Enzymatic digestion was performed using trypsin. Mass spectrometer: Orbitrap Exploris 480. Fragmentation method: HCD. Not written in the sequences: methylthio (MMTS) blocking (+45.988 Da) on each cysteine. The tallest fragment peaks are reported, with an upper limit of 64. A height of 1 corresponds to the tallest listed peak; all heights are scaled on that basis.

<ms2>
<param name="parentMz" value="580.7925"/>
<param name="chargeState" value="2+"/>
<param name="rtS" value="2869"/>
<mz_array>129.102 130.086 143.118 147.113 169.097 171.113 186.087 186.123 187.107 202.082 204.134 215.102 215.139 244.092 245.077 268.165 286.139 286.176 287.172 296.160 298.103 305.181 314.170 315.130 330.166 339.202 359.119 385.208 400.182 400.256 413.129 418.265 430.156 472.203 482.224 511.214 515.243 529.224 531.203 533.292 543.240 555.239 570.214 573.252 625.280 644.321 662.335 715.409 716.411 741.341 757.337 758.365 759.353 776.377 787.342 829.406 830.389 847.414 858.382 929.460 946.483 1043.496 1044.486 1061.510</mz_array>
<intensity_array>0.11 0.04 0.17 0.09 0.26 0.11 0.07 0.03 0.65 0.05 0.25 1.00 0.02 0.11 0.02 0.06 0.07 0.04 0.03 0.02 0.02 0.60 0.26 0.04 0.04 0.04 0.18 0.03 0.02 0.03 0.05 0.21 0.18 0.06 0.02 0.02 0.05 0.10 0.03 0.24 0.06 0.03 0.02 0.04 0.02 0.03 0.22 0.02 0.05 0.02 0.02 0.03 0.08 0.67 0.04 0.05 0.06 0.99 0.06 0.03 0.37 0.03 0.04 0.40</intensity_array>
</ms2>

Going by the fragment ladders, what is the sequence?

Neutral mass 1159.570 Da (precursor m/z 580.7925, 2+).

With water plus a proton (19.018) as the starting point, the y ladder from the C-terminus reads:
y1 147.113: +128.095 = K
y2 204.134: +57.021 = G
y3 305.181: +101.047 = T
y4 418.265: +113.084 = L/I
y5 533.292: +115.027 = D
y6 662.335: +129.043 = E
y7 776.377: +114.042 = N
y8 847.414: +71.037 = A
y9 946.483: +99.069 = V
y10 1061.510: +115.027 = D
Spacing between the final y ion and MH+: 99.07 = V

The b ions, taken from the N-terminus, build up from a proton (1.007):
b2 215.102: +214.095 = a gap that fits D + V (order open)
b3 314.170: +99.068 = V
b4 385.208: +71.038 = A

The spectrum matches VDVANEDITGK, whose calculated mass is 1159.572 Da. Telling L from I takes more than these masses.

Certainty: 99%
Ions assigned:
129.102	y1-H2O
130.086	y1-NH3
143.118	VA-CO internal
147.113	y1
171.113	VA internal
186.087	AN internal
186.123	y2-H2O
187.107	a2
204.134	y2
215.102	b2
215.139	IT internal
244.092	NE internal
245.077	ED internal
286.139	DVA internal
286.176	a3
287.172	y3-H2O
296.160	b3-H2O
305.181	y3
314.170	b3
315.130	ANE internal
330.166	DIT internal
359.119	NED internal
385.208	b4
400.182	DVAN internal
400.256	y4-H2O
418.265	y4
430.156	ANED internal
472.203	NEDI internal
482.224	b5-NH3
533.292	y5
644.321	y6-H2O
662.335	y6
758.365	y7-H2O
759.353	y7-NH3
776.377	y7
829.406	y8-H2O
830.389	y8-NH3
847.414	y8
929.460	y9-NH3
946.483	y9
1043.496	y10-H2O
1044.486	y10-NH3
1061.510	y10